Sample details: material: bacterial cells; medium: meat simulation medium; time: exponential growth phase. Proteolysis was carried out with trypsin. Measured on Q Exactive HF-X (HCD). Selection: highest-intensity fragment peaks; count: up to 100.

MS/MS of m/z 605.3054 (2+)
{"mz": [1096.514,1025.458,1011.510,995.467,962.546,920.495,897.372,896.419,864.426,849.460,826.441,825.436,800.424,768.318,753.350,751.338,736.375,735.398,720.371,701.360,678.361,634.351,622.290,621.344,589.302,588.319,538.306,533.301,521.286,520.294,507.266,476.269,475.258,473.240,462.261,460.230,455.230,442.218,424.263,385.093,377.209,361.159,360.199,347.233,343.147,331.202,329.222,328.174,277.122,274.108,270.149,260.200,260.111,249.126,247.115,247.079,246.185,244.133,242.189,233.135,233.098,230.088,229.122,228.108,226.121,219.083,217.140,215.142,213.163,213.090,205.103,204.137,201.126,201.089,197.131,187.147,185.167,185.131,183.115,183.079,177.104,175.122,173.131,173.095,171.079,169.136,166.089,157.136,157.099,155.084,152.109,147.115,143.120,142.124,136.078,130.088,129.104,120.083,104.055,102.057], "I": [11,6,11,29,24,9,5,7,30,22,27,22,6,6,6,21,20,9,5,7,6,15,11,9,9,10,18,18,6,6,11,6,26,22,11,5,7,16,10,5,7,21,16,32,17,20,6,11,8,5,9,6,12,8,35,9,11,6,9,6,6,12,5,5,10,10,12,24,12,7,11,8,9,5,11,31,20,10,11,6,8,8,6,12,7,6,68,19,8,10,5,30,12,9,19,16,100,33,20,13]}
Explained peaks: [(147.115, "y1"), (377.209, "y3"), (622.290, "y5"), (751.338, "y6"), (864.426, "y7"), (995.467, "y8"), (1096.514, "y9"), (215.142, "b2"), (588.319, "b5"), (129.104, "y1-18"), (130.088, "y1-17"), (197.131, "b2-18"), (328.174, "b3-18"), (187.147, "a2"), (102.057, "E immonium"), (104.055, "M immonium")]
Best match: LTMLENMTEK
Posterior probability: 0.99
Monoisotopic mass: 1208.5781 Da
Error: +15.0 ppm
Explained intensity: 27%
Cleavages seen: 7 of 9
From protein: Permease prefix domain 1-containing protein (RAK27_10015, A0AAW9K6X4)
Protein positions: 26-35
Order not fixed by the main ion series: N6-M7, T8-E9
Likely also present: VM(ox)IIFNPSSGK (2+), giving y2 204.137, b2 247.115, b3 360.199, y5 475.258, y6 589.302, y7 736.375, y8 849.460, y9 962.546